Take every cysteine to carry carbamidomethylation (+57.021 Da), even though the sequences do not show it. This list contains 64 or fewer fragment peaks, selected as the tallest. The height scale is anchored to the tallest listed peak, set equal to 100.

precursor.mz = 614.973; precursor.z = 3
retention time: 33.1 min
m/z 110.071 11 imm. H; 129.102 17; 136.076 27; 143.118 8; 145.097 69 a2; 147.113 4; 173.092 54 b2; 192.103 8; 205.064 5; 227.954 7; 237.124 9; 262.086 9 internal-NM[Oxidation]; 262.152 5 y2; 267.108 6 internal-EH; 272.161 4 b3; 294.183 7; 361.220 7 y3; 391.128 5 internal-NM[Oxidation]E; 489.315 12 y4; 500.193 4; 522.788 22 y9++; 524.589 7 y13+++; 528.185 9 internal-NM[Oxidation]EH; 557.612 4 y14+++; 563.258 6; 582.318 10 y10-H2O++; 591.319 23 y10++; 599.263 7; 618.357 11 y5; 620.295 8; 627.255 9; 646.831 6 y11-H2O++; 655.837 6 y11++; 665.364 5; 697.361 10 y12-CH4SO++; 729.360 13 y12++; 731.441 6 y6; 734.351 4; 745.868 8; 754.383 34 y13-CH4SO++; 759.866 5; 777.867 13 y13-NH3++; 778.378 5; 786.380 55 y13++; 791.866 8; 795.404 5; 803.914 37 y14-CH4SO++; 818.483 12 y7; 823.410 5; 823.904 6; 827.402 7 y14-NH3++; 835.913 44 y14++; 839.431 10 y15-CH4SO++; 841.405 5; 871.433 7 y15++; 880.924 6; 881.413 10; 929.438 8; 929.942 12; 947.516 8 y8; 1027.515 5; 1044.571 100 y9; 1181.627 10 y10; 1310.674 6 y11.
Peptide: TAVNM[Oxidation]EHPESLEKVSR
ID confidence: 99%
Modified residues: oxidation on M5 | Elemental formula: C76H127N23O28S | Cleavages seen: 14 of 15 | Protein: Glutathione S-transferase kappa (Gstk1, A0AAX6RII6) | Observed mass: 1841.897 Da | Specificity: one end was not made by the enzyme | Order not shown by the fragments: S15-R16

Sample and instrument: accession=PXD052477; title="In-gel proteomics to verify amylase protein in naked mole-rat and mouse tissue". Species listed for the study: Mus musculus and Heterocephalus glaber. Conditions of this sample: extract: in-gel tryptic digest. The proteins had been digested by trypsin. MS/MS on Orbitrap Exploris 480, fragmentation by HCD.